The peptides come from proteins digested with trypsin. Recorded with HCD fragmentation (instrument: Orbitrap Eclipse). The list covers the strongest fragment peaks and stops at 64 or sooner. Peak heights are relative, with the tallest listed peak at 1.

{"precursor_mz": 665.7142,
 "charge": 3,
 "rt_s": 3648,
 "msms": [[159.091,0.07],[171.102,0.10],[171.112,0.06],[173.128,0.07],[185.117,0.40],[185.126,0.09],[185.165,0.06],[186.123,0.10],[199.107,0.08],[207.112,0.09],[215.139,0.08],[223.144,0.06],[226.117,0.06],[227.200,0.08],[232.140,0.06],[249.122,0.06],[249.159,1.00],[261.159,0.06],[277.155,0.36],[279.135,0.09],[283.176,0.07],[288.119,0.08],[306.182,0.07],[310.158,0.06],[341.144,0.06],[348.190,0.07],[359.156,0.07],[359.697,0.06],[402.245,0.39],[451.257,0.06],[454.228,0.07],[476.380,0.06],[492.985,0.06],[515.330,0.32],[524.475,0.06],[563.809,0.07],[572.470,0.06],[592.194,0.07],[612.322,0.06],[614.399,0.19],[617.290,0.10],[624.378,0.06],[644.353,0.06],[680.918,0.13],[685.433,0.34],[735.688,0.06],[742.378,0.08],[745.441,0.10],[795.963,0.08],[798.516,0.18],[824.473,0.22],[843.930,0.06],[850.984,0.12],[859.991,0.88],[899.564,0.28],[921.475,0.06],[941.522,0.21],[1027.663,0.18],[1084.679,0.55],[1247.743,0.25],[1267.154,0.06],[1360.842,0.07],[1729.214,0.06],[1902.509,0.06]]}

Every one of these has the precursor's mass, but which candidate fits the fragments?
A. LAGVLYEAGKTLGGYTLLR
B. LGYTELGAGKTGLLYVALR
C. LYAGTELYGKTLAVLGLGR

C, sequence LYAGTELYGKTLAVLGLGR.

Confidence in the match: 99%
Peak assignments:
ion	m/z
a2	249.159
y17^2	859.991
y11	1084.679
y4	402.245
b2	277.155
y7	685.433
y5	515.330
y9	899.564
y12	1247.743
y16^2	824.473
y18^2	941.522
y6	614.399
y8	798.516
y10	1027.663
y13^2	680.918
y17-H2O^2	850.984
b6-H2O	617.290
y14^2	745.441
internal-GK	186.123
internal-LA	185.126
internal-TL	215.139
y15^2	795.963
internal-GTE	288.119
y13	1360.842
internal-AGTE	359.156
b3	348.190
y2	232.140
internal-AV	171.112
y12^2	624.378